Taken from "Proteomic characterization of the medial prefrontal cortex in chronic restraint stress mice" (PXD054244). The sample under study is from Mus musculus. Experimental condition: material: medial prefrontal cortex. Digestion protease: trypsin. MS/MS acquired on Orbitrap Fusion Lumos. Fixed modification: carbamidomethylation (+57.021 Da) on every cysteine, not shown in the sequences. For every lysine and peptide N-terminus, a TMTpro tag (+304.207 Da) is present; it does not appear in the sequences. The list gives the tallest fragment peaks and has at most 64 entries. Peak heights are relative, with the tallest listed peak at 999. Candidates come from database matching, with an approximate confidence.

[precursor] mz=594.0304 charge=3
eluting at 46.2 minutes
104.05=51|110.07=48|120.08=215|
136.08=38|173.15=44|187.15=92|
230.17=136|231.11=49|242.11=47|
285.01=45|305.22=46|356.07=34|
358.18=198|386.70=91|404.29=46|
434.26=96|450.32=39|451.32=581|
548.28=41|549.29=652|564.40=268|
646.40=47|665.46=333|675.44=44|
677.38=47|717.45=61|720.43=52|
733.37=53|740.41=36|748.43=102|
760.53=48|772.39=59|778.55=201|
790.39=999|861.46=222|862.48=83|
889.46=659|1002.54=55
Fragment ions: y1 +K 451.32; y2 +L 564.40; y3 +T 665.46; y4 +L 778.55; b1 +E 434.26; b2 +D 549.29; b4 +PS 733.37; b5 +G 790.39; b6 +V 889.46; b7 +I 1002.54; y4-H2O 760.53; b5-H2O 772.39; a6 861.46; internal-PSG 242.11; tag ion 305.22
Likeliest peptide: EDPSGVILTLK, almost certain
Mods: only the fixed ones
Chemical formula: C68[13C]14H140N14[15N]4O24
Monoisotopic mass: 1779.0639 Da
Error: +3.1 ppm
Matched intensity: 72%
From protein: Connector enhancer of kinase suppressor of ras 2 (Cnksr2, Q80YA9)
Location: 284-294